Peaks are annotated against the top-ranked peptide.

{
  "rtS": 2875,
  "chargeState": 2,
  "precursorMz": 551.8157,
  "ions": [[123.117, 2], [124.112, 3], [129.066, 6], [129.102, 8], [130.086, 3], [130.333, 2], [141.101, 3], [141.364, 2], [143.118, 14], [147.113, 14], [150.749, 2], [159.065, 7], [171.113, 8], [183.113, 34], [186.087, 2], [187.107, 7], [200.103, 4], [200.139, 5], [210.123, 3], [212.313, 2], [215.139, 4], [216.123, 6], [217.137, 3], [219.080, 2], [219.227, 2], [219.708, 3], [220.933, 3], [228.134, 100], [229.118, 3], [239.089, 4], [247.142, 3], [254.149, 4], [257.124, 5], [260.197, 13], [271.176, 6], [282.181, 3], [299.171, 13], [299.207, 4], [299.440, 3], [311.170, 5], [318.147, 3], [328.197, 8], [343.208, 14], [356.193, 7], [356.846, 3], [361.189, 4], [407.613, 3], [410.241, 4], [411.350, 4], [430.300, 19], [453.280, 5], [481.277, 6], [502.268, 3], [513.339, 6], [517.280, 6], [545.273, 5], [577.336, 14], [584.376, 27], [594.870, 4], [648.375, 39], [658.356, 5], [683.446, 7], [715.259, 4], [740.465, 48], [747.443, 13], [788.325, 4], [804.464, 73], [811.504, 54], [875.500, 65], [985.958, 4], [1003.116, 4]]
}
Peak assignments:
y_1 +K	147.113
y_2 +I	260.197
y_4 +GL	430.300
y_5 +M(ox)	577.336
y_6 +A	648.375
y_7 +V	747.443
y_8 +G	804.464
y_9 +A	875.500
b_2 +GA	129.066
b_3 +V	228.134
b_4 +A	299.171
b_5 +G	356.193
y_1-H2O	129.102
y_1-NH3	130.086
y_5-CH4SO	513.339
y_6-CH4SO	584.376
y_7-CH4SO	683.446
y_8-CH4SO	740.465
y_9-CH4SO	811.504
b_3-H2O	210.123
a_3	200.139
a_4	271.176
a_5	328.197
int AV-CO	143.118
int AV	171.113
int AM(ox)	219.080
int VAM(ox)	318.147
Top candidate: GAVAGVAM(ox)GLIK (strong)
Modified residues: oxidation on M8
Calculated monoisotopic mass: 1101.6216 Da
Error: -4.3 ppm
Matched intensity: 74%
Bond coverage: 9 of 11
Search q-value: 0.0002
Species: Candidatus Thiodictyon
Precursor neutral mass: 1101.617 Da
Order not fixed by the main ion series: G1-A2, G9-L10

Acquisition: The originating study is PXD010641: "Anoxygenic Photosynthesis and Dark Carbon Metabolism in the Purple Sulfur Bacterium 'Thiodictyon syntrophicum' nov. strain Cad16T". Sample from Candidatus Thiodictyon syntrophicum str. Cad16. Sample conditions: strain: Cad16T; genome: GCA_002813775.1; material: cells from in situ dialysis bag culture; medium: autotrophic Pfennig's medium II; setting: Lake Cadagno chemocline, in situ. Proteolysis was carried out with trypsin. Recorded with HCD fragmentation (instrument: Q Exactive).